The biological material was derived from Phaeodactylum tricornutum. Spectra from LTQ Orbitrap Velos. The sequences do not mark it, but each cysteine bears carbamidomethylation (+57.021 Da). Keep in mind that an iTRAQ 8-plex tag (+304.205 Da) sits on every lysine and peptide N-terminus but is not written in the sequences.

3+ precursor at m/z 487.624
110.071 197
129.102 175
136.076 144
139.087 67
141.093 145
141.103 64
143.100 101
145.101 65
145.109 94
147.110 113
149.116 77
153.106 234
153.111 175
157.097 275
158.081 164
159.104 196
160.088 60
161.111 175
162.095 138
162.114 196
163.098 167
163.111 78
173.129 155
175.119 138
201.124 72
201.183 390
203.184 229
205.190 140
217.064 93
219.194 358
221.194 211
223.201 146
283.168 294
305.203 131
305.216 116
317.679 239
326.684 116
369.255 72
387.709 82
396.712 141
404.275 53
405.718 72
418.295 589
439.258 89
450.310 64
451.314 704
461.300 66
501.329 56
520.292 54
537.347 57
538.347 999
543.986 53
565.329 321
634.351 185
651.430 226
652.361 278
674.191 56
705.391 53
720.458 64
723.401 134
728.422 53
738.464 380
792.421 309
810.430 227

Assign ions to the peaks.
y2 (538.347) | y1 (451.314) | b1 (418.295) | y4 (738.464) | b2 (565.329) | b5-H2O (792.421) | b3 (652.361) | b5 (810.430) | y3 (651.430) | b3-H2O (634.351) | b4 (723.401) | tag ion (305.216) | y4-H2O (720.458) | b2-CH4SO (501.329) | b4-H2O (705.391)

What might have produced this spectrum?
{"LM[Oxidation]SASLSK": "99%"}

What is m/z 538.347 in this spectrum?
The ion at m/z 538.347 is y2, corresponding to the last 2 residues (SK), charge 1+.

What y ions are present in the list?
y1, y2, y3 and y4.